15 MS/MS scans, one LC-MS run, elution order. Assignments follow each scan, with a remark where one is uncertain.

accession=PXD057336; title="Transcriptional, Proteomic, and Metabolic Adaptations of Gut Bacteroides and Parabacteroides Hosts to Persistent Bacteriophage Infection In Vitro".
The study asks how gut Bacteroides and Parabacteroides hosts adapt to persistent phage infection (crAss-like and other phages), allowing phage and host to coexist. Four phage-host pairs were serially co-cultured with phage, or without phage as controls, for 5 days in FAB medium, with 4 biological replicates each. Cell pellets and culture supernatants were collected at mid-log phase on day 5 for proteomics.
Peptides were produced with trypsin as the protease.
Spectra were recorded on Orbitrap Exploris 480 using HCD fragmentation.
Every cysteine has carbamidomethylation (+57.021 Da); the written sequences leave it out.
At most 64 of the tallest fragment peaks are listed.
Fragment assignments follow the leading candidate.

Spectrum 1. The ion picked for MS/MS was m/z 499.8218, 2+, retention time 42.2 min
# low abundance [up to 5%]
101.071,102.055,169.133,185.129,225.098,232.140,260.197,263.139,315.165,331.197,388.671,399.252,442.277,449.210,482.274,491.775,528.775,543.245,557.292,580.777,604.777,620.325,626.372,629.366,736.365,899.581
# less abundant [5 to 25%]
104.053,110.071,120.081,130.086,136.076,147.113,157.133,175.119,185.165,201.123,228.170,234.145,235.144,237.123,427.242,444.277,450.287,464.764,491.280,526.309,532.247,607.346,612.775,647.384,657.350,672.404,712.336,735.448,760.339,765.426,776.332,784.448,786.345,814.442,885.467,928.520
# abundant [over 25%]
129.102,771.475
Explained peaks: 129.102: y1-H2O+ | 130.086: y1-NH3+ | 147.113: y1+ | 228.170: b2+ | 260.197: y2+ | 450.287: y8++ | 672.404: y6+ | 771.475: y7+
Interpretation: VKVNNALLK, 95%
Modified residues: none
Chemical formula: C45H83N13O12
Bond coverage: 5 of 8
Order not fixed by the main ion series: N4-L7
Likely co-fragmented peptide: NRGVVM(ox)NPVDHPMGGGEGR (4+), giving 175.119: y1+ | 232.140: y2+ | 427.242: b4+ | 526.309: b5+ | 532.247: y6+ | 760.339: y8+

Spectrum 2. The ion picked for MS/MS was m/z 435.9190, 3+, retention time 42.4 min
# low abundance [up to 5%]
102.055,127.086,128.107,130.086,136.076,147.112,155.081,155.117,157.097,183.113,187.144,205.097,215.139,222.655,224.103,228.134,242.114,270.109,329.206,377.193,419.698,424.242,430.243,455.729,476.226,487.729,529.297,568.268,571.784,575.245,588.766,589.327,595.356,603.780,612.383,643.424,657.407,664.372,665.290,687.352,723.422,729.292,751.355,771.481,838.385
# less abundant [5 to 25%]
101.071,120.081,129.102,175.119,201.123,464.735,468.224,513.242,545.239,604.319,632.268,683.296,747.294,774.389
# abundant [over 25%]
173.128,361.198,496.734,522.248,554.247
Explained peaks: 101.071: immonium Q | 129.102: y1-H2O+ | 130.086: y1-NH3+ | 136.076: immonium Y | 147.112: y1+ | 419.698: y7++ | 430.243: prec-NH3+++ | 522.248: y4+ | 589.327: y10++ | 751.355: y6+ | 838.385: y7+
Interpretation: KILISQTYPDK, 50% / something else, 50%

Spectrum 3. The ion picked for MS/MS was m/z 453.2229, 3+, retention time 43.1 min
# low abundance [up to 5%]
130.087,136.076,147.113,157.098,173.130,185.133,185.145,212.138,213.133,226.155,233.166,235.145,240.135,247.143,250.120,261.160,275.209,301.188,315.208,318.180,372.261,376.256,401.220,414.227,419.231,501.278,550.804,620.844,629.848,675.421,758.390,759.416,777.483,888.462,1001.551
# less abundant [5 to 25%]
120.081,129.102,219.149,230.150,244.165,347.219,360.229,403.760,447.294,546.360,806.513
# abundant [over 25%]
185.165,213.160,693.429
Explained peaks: no ion series assigned
Interpretation: not identified
Part of the spectrum fits: VLFVATKK (2+), giving 147.113: y1+ | 213.160: b2+ | 275.209: y2+ | 360.229: b3+ | 376.256: y3+ | 447.294: y4+ | 546.360: y5+ | 693.429: y6+ | 806.513: y7+

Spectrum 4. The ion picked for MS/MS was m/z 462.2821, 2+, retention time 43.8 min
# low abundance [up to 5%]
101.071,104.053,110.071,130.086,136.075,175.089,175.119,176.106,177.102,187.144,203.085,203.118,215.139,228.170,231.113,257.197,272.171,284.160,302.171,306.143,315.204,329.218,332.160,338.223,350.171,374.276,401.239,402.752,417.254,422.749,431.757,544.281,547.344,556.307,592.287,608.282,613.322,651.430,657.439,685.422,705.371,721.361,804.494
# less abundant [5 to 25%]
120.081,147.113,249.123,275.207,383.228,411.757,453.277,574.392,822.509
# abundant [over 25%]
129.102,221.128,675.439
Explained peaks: 120.081: immonium F | 129.102: y1-H2O+ | 130.086: y1-NH3+ | 147.113: y1+ | 187.144: int. TI-CO | 215.139: int. TI | 221.128: a2+ | 228.170: int. VK | 231.113: b2-H2O+ | 249.123: b2+ | 257.197: y2-H2O+ | 275.207: y2+ | 284.160: int. TIS-H2O | 302.171: int. TIS | 315.204: int. SVK | 329.218: y6-H2O++ | 332.160: b3-H2O+ | 338.223: y6++ | 350.171: b3+ | 374.276: y3+ | 401.239: int. TISV | 402.752: y7-H2O++ | 411.757: y7++ | 453.277: prec-H2O++ | 574.392: y5+ | 675.439: y6+ | 804.494: y7-H2O+ | 822.509: y7+
Interpretation: TFTISVKK, 85% / something else, 15%
Modified residues: none
Chemical formula: C43H74N10O12
Bond coverage: 6 of 7
Order not fixed by the main ion series: I4-S5

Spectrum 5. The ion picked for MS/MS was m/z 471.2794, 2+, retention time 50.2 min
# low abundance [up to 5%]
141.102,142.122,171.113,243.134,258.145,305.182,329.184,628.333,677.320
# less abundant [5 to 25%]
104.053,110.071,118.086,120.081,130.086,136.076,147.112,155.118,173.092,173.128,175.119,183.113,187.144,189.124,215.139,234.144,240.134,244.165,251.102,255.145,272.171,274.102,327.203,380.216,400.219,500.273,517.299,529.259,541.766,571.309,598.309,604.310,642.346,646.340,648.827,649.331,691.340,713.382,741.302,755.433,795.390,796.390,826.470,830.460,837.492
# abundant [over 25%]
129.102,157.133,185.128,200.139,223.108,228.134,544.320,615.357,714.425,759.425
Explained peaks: 175.119: y1+ | 200.139: a2+ | 228.134: b2+ | 327.203: b3+ | 544.320: y5+ | 615.357: y6+ | 714.425: y7+
Interpretation: NIVAGLQAR, 55% / something else, 45%
Likely co-fragmented peptide: LAIEKEAAV (2+), giving 118.086: y1+ | 185.128: b2+ | 189.124: y2+ | 517.299: y5+ | 646.340: y6+ | 755.433: b7+ | 759.425: y7+ | 826.470: b8+ | 830.460: y8+

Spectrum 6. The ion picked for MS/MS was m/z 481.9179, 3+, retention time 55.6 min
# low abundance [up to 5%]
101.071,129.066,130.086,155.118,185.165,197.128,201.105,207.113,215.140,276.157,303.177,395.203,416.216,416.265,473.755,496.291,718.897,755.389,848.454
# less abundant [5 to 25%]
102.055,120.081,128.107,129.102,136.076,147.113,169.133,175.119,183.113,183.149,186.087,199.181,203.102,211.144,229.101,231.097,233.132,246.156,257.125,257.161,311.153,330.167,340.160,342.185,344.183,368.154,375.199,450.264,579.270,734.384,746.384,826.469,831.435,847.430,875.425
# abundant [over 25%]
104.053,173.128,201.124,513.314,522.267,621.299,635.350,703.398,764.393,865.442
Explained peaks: no ion series assigned
Interpretation: none found
Part of the spectrum fits: VTELFEAR (2+), giving 175.119: y1+ | 201.124: b2+ | 246.156: y2+ | 330.167: b3+ | 375.199: y3+ | 522.267: y4+ | 635.350: y5+ | 764.393: y6+ | 865.442: y7+

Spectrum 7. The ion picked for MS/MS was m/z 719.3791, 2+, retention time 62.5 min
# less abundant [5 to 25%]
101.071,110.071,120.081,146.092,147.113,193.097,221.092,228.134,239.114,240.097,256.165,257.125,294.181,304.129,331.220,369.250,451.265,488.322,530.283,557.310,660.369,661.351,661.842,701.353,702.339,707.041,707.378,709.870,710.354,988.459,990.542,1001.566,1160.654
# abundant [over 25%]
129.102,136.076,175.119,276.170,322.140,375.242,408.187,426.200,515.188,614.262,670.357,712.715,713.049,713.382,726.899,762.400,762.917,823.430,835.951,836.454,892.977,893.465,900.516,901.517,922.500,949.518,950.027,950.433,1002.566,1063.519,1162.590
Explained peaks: no ion series assigned
Interpretation: no reliable match

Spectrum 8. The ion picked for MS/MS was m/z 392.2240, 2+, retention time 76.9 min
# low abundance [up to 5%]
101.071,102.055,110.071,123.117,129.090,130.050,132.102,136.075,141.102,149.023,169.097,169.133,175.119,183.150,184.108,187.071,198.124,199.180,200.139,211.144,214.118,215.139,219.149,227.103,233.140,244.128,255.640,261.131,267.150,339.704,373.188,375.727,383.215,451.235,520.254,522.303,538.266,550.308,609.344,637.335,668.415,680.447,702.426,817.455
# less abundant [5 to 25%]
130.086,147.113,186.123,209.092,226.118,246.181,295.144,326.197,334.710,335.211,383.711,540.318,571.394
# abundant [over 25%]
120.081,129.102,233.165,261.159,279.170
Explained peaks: no ion series assigned
Interpretation: not identified

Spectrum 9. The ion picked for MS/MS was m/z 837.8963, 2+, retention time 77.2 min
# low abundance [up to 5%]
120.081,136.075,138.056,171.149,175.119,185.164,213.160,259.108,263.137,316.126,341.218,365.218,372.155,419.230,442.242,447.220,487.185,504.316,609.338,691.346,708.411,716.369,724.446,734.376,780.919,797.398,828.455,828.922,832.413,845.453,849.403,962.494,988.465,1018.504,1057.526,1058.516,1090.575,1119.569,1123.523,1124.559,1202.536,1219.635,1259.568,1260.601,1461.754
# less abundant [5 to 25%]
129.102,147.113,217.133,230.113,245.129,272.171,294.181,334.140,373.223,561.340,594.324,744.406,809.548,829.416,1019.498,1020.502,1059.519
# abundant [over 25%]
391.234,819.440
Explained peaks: no ion series assigned
Interpretation: unassigned

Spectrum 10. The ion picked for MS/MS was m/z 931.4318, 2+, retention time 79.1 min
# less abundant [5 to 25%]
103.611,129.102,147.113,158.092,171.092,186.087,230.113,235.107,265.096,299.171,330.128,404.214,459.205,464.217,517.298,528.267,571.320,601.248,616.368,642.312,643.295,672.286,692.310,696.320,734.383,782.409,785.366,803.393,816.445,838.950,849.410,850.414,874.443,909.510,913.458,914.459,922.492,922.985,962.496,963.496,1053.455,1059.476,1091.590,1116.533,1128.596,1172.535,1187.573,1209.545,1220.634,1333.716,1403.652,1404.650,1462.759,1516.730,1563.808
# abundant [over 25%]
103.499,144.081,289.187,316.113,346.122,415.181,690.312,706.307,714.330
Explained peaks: no ion series assigned
Interpretation: unassigned
Part of the spectrum fits: NAITELEKLDYPTPTR (2+), giving 186.087: b2+ | 299.171: b3+ | 571.320: y5+ | 734.383: y6+ | 849.410: y7+ | 962.496: y8+

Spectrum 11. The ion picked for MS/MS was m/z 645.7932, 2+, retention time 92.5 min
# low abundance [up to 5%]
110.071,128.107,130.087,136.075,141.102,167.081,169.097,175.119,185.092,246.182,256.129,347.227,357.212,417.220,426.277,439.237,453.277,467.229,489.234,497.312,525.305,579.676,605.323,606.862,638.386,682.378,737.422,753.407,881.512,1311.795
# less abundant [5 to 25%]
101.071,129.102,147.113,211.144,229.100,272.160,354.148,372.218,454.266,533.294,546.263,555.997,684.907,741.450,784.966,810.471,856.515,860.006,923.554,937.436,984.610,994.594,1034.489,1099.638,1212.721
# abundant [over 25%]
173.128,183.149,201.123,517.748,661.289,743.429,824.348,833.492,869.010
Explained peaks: no ion series assigned
Interpretation: unidentified
Part of the spectrum fits: TVAPSLGVLDKLPIGETVK (3+), giving 147.113: y1+ | 201.123: b2+ | 246.182: y2+ | 272.160: b3+ | 347.227: y3+ | 533.294: y5+ | 743.429: y7+ | 856.515: y8+ | 984.610: y9+ | 1099.638: y10+ | 1212.721: y11+ | 1311.795: y12+

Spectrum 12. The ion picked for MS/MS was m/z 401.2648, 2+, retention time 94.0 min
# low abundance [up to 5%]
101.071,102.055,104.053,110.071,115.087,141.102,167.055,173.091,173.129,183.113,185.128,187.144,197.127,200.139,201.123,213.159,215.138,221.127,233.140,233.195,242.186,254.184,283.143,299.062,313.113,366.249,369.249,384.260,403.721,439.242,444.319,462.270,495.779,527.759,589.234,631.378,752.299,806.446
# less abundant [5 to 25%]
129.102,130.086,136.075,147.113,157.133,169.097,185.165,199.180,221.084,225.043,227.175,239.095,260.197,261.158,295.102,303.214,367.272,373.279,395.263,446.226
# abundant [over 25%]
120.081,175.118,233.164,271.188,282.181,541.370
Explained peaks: 120.081: immonium F | 129.102: y1-H2O+ | 130.086: y1-NH3+ | 141.102: int. PA-CO | 147.113: y1+ | 157.133: int. AI-CO | 169.097: int. PA | 185.128: int. AI | 199.180: int. IL-CO | 227.175: int. IL | 233.164: a2+ | 242.186: y2-H2O+ | 260.197: y2+ | 261.158: b2+ | 271.188: y5++ | 282.181: int. LPA | 373.279: y3+ | 395.263: int. LPAI | 444.319: y4+ | 541.370: y5+
Interpretation: FLPAILK, 85% / something else, 15%
Modified residues: none
Chemical formula: C41H68N8O8
Bond coverage: 5 of 6
Order not fixed by the main ion series: F1-L2

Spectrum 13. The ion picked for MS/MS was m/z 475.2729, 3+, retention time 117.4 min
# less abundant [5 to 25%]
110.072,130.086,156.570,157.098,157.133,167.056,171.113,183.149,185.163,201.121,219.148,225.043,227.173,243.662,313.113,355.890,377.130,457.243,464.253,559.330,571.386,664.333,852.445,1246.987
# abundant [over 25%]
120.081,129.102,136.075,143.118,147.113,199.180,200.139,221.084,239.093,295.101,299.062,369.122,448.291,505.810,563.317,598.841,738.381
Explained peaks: no ion series assigned
Interpretation: no reliable match

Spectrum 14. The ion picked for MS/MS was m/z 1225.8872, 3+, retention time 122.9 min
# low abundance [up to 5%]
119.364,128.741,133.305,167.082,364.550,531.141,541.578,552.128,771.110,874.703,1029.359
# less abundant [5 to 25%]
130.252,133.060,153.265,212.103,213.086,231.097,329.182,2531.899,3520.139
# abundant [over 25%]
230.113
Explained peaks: no ion series assigned
Interpretation: no confident match

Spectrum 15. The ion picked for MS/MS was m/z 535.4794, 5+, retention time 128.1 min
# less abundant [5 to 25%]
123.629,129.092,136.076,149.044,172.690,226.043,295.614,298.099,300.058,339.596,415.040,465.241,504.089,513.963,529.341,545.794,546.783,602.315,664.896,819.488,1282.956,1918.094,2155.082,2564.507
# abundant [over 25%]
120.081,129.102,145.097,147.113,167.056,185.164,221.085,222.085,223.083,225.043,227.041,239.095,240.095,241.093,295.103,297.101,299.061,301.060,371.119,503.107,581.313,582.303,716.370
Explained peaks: no ion series assigned
Interpretation: no confident match